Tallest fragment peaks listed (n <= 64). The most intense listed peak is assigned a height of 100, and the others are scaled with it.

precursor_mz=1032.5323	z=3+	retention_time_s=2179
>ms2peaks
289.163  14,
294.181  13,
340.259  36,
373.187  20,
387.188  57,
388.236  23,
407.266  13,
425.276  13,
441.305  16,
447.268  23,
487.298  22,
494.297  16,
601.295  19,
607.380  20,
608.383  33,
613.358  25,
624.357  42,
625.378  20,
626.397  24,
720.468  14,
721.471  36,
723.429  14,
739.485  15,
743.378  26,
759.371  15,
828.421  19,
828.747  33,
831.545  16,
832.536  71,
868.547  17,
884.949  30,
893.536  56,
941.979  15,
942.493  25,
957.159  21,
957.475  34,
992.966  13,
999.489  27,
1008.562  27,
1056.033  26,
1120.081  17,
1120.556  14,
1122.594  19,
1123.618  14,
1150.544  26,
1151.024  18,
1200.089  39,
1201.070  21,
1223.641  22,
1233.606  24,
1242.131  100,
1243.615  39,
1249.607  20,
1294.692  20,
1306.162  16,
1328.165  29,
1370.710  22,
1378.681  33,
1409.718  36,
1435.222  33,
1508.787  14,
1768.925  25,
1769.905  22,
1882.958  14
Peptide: IILTGDPFQIDNPYVDATNN(+0.98)GLVHVVNR, 99%
PTMs: deamidation on N20
Elemental formula: C138H215N37O44
Precursor error: +0.9 ppm
Bonds covered: 21 of 27
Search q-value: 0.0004
Protein match: PhoH family protein (MXAN_3188, Q1D7I4)
Protein positions: 384-411
Peaks accounted for: 289.163: y2; 388.236: y3; 487.298: y4; 624.357: y5; 723.429: y6; 893.536: y8; 447.268: y8²⁺; 1008.562: y9; 1122.594: y10; 1223.641: y11; 1294.692: y12; 1409.718: y13; 1508.787: y14; 1768.925: y16; 884.949: y16²⁺; 1882.958: y17; 941.979: y17²⁺; 999.489: y18²⁺; 1056.033: y19²⁺; 1120.081: y20²⁺; 1242.131: y22²⁺; 1328.165: y24²⁺; 1378.681: y25²⁺; 1435.222: y26²⁺; 340.259: b3; 441.305: b4; 613.358: b6; 1233.606: y22-NH3²⁺; 373.187: int(PFQ); 387.188: int(LTGD)

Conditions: Species: Myxococcus xanthus DK 1622. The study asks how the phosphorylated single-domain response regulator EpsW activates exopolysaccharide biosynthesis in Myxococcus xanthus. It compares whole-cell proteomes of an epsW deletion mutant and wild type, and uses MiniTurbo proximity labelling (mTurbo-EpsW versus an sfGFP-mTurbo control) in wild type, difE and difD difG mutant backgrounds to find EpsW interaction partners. Recorded for this sample: strain: DK1622 background; material: cells. Digestion protease: trypsin. MS/MS on Orbitrap Exploris 480, fragmentation by HCD.